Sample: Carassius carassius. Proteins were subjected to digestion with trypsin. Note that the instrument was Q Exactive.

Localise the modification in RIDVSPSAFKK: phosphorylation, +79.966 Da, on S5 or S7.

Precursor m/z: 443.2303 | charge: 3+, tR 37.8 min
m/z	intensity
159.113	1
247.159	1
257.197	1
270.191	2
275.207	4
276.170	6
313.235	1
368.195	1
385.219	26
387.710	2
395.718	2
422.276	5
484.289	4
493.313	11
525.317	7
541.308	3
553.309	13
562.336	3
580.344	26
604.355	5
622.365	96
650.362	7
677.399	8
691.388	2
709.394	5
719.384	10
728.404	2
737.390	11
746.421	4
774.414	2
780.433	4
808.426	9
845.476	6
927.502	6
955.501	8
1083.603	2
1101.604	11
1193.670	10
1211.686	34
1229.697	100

The location is S5: RIDVS(ph)PSAFKK. ion(s): y5 at 580.344 and y6 at 677.399 | fits: S5 | does not fit: S7.

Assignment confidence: high
Peaks accounted for: y4++ 247.16, y2-H2O 257.20, b2 270.19, y2 275.21, b3-NH3 368.20, b3 385.22, y3 422.28, b4 484.29, y4 493.31, b5-H3PO4 553.31, y5-H2O 562.34, y5 580.34, b6-H3PO4 650.36, y6 677.40, b7-H3PO4 737.39, y7-H3PO4 746.42, b8-H3PO4 808.43, b9-H3PO4 955.50, b10-H3PO4 1083.60